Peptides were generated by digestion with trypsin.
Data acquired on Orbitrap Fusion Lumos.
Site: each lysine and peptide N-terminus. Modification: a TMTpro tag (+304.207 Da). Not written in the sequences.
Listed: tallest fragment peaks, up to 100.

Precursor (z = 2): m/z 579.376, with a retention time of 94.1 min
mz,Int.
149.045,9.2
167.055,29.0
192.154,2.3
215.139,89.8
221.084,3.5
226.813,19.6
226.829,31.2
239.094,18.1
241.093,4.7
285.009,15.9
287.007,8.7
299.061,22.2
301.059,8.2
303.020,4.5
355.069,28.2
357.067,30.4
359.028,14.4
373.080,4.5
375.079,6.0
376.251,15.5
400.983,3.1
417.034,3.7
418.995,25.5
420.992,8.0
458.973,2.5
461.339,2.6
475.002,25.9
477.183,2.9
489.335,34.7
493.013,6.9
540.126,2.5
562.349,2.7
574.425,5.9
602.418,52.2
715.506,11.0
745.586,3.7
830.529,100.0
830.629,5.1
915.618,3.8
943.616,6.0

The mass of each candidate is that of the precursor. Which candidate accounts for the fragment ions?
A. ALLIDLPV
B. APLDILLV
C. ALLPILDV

Chosen: A (ALLIDLPV).

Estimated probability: 98%
Marked peaks: {"y2": 215.14, "b1": 376.25, "a2": 461.34, "b2": 489.34, "a3": 574.43, "b3": 602.42, "b4": 715.51, "b5": 830.53, "a6": 915.62, "b6": 943.62}